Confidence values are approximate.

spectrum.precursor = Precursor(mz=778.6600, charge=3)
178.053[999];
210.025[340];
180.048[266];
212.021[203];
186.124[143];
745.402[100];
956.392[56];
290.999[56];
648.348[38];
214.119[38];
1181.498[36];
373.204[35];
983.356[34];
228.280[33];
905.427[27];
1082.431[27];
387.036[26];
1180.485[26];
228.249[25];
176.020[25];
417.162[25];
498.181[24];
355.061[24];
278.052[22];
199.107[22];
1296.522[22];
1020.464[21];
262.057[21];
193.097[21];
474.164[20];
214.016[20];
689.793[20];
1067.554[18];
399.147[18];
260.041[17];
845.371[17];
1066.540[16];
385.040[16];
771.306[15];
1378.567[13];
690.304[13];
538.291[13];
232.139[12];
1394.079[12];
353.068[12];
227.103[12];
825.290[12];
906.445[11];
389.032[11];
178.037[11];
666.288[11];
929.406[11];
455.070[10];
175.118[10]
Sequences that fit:
1. TC[Carbamidomethyl]HLGSDGQPTC[Carbamidomethyl]DC[Carbamidomethyl]PPGYVGR (confidence 90%)
Mods: carbamidomethylation on C2, carbamidomethylation on C12 and carbamidomethylation on C14
Precursor error: -1.8 ppm
Matched intensity: 15%
Measured neutral mass: 2332.958 Da
Residues whose order the peaks leave open: T1-H3, L4-D7, G8-Q9, P10-T11, P16-V19
Fragment matches: y7 745.402; b9 956.392; y6 648.348; y10+i 1181.498; y7^2 373.204; y8 905.427; y10 1180.485; b12-H2O 1296.522; y9 1020.464; y12^2 689.793; b3 399.147; b7 771.306; y12 1378.567; y2 232.139; y1 175.118

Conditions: The sample material stems from Temnothorax nylanderi. Protease for the digest: trypsin. These are HCD spectra acquired on Q Exactive HF.